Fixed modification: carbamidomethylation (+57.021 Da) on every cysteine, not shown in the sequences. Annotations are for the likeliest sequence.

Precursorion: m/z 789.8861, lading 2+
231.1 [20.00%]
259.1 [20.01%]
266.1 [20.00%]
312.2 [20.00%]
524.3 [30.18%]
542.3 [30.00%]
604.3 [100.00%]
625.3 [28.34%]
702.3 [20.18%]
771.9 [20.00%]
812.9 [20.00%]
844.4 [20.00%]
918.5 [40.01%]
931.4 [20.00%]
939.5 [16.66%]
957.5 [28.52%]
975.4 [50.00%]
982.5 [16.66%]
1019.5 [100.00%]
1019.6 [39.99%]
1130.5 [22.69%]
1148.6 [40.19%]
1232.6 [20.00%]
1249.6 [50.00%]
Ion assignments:
m/z 231.1: b2+
m/z 312.2: b3-H2O+
m/z 542.3: b5-H2O+
m/z 604.3: y5+
m/z 625.3: y11++
m/z 844.4: b8-H2O+
m/z 918.5: y8+
m/z 957.5: b9-H2O+
m/z 975.4: b9+
m/z 1019.5: y9+
m/z 1130.5: y10-H2O+
m/z 1148.6: y10+
m/z 1232.6: b11+
m/z 1249.6: y11+
Shortlist:
* ETVTETSNIPCLSK, 0.99
Calculated mass: 1577.7607 Da
Mass error: -1.9 ppm
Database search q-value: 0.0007
Protein: Elongation factor 2 (X801_05536, A0A1S8WVY5)
Residues: 562-575
Taxon: Opisthorchis viverrini
Observed mass: 1577.758 Da

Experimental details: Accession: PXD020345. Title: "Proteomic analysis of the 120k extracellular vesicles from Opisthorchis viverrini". Taxonomy: Opisthorchis viverrini. The proteins were cleaved with trypsin. Acquisition was done on TripleTOF 6600. Fragment m/z values are accurate only to about 0.5.